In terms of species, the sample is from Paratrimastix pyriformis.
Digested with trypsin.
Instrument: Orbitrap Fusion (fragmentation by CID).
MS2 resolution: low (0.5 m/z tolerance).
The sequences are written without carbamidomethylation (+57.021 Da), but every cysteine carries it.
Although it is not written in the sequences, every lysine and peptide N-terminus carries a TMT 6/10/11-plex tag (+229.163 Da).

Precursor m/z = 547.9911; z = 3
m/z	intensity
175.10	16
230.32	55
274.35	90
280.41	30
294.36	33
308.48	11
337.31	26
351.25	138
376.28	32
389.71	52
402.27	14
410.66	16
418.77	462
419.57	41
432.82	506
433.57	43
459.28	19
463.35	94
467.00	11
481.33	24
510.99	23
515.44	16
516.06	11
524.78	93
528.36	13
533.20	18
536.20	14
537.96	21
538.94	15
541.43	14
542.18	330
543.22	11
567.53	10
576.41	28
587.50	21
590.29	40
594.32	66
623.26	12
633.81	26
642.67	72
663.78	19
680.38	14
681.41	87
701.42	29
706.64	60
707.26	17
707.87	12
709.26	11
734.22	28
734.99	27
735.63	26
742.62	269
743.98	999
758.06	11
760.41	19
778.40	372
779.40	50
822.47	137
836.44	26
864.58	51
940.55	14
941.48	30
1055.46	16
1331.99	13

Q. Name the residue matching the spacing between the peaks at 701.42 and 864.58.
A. The step is 163.16; tyrosine (Y) has residue mass 163.06 and matches it.

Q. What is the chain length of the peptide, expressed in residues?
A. It has 8 residues.

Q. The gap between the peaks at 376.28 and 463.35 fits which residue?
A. The residue mass of serine (S) is 87.03, which matches the gap of 87.07.

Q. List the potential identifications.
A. KNYPSMSK (99%)

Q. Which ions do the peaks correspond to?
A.
  294.36 b1++
  351.25 b2++
  376.28 y1
  389.71 y5++
  432.82 b3++
  463.35 y2
  481.33 b4++
  524.78 b5++
  542.18 prec-H2O+++
  576.41 y3-H2O
  587.50 b1
  590.29 b6++
  594.32 y3
  633.81 b7++
  681.41 y4
  701.42 b2
  778.40 y5
  779.40 y5 iso1
  836.44 a3
  864.58 b3
  941.48 y6

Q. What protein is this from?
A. COP9 signalosome complex subunit 2 (PAPYR_6561, A0ABQ8UHK6), residues 318 to 325.